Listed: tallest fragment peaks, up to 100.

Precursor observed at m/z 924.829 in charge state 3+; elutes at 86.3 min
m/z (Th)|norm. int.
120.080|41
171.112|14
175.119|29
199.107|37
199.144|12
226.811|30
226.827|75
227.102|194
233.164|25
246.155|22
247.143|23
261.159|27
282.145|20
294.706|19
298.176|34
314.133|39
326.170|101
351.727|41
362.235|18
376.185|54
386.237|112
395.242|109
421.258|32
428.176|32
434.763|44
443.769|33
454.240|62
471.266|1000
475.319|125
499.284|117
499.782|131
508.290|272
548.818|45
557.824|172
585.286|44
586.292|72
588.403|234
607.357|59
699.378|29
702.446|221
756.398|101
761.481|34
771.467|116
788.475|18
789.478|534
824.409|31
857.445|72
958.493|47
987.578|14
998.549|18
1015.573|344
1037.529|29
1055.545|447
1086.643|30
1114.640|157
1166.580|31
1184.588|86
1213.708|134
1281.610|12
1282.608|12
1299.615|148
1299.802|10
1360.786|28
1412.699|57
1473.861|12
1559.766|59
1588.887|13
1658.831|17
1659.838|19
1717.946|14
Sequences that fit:
1. [+304.2071]-GLINSPEVVFLDEPTTGLDPQAR 99%
Formula: C117[13C]7H199N29[15N]2O40; Calculated monoisotopic mass: 2771.4666 Da; Share of listed intensity explained: 78%; Bond coverage: 20 of 22; Protein: Nod factor export ATP-binding protein I (nodI, Q6MRE9); Taxon: Bdellovibrio bacteriovorus; Neutral mass: 2771.465 Da
Fragment assignments:
120.080  imm(F)
171.112  internal GL
175.119  y1
199.107  internal PT
199.144  internal VV
227.102  internal PE
233.164  internal FL-CO
246.155  y2
247.143  internal VF
261.159  internal FL
314.133  internal SPE
326.170  internal PEV
362.235  b1
376.185  internal FLD
428.176  internal NSPE
454.240  y4-NH3
471.266  y4
475.319  b2
585.286  internal PTTGLD
586.292  y5
588.403  b3
699.378  y6
702.446  b4
756.398  y7
761.481  a5
771.467  b5-H2O
789.478  b5
857.445  y8
958.493  y9
987.578  a7
998.549  b7-NH3
1015.573  b7
1037.529  y10-H2O
1055.545  y10
1086.643  a8
1114.640  b8
1166.580  y11-H2O
1184.588  y11
1213.708  b9
1281.610  y12-H2O
1282.608  y12-H2O isotope
1299.615  y12
1360.786  b10
1412.699  y13
1473.861  b11
1559.766  y14
1588.887  b12
1658.831  y15
1659.838  y15 isotope

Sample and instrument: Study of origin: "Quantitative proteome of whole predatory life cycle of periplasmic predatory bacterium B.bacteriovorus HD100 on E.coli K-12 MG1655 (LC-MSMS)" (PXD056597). The sample under study is from Bdellovibrio bacteriovorus HD100. The proteins had been digested by trypsin. The instrument used was Orbitrap Fusion Lumos.